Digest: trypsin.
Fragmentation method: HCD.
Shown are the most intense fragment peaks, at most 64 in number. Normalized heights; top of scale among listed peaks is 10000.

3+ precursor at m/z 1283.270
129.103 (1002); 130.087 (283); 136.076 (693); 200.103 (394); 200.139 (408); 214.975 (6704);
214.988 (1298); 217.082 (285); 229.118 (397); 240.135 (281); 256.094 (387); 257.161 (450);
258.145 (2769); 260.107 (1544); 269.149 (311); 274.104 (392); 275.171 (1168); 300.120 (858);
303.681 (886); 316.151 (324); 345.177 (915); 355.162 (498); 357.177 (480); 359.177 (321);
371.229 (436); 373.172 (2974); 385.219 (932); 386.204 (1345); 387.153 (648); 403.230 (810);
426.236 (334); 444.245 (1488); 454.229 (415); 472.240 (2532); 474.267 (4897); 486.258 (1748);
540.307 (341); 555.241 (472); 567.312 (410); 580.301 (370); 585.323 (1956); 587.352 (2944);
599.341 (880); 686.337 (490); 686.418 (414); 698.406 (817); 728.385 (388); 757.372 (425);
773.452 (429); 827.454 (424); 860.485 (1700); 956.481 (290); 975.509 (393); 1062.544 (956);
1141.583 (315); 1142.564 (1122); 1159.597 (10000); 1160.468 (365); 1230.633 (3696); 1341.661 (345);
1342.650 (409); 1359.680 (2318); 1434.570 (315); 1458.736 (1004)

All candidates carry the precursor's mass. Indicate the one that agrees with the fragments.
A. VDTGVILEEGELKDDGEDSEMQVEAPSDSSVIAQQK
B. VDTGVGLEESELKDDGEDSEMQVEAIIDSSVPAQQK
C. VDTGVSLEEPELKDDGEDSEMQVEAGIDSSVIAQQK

The peptide is VDTGVILEEGELKDDGEDSEMQVEAPSDSSVIAQQK (A).

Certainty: 0.99
Marked peaks: [(275.171, "y2"), (403.230, "y3"), (474.267, "y4"), (587.352, "y5"), (686.418, "y6"), (773.452, "y7"), (860.485, "y8"), (975.509, "y9"), (1062.544, "y10"), (1159.597, "y11"), (580.301, "y11(2+)"), (1230.633, "y12"), (1359.680, "y13"), (1458.736, "y14"), (316.151, "b3"), (373.172, "b4"), (472.240, "b5"), (585.323, "b6"), (698.406, "b7"), (827.454, "b8"), (1142.564, "b11"), (129.103, "y1-H2O"), (130.087, "y1-NH3"), (257.161, "y2-H2O"), (258.145, "y2-NH3"), (385.219, "y3-H2O"), (386.204, "y3-NH3"), (1141.583, "y11-H2O"), (1341.661, "y13-H2O"), (1342.650, "y13-NH3"), (355.162, "b4-H2O"), (454.229, "b5-H2O"), (567.312, "b6-H2O"), (345.177, "a4"), (444.245, "a5"), (200.103, "internal AQ"), (217.082, "internal DT"), (229.118, "internal VE"), (256.094, "internal DTG-H2O"), (260.107, "internal MQ"), (274.104, "internal DTG"), (300.120, "internal PSD"), (357.177, "internal QVE"), (359.177, "internal MQV"), (371.229, "internal ELK"), (387.153, "internal PSDS"), (486.258, "internal ELKD")]